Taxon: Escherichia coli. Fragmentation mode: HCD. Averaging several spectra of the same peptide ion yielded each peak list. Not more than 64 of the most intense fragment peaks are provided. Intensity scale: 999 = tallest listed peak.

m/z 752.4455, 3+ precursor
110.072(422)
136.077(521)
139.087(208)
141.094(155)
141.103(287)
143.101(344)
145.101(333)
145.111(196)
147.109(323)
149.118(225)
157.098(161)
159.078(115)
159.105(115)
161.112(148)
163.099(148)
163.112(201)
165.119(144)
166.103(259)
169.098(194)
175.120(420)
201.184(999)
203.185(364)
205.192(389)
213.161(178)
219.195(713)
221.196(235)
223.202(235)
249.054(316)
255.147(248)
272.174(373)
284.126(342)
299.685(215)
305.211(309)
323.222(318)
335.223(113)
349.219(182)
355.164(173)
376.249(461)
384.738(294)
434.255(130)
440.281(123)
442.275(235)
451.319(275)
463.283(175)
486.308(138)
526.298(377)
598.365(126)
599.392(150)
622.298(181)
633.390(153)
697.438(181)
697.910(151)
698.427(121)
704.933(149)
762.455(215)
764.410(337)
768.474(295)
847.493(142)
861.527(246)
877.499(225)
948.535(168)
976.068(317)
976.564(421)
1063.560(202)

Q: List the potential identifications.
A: (itraq8)-ASLGVDK(itraq8)DVYLTIPR (confident)

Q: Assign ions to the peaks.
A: imm(Y) (136.077), y1 (175.120), y2-NH3 (255.147), y2 (272.174), whole tag (305.211), b1 (376.249), b2 (463.283), y4 (486.308), y13+++ (598.365), y5 (599.392), b4 (633.390), b8++ (697.910), y9++ (704.933), y6 (762.455), b6 (847.493), y7 (861.527), y8 (976.564)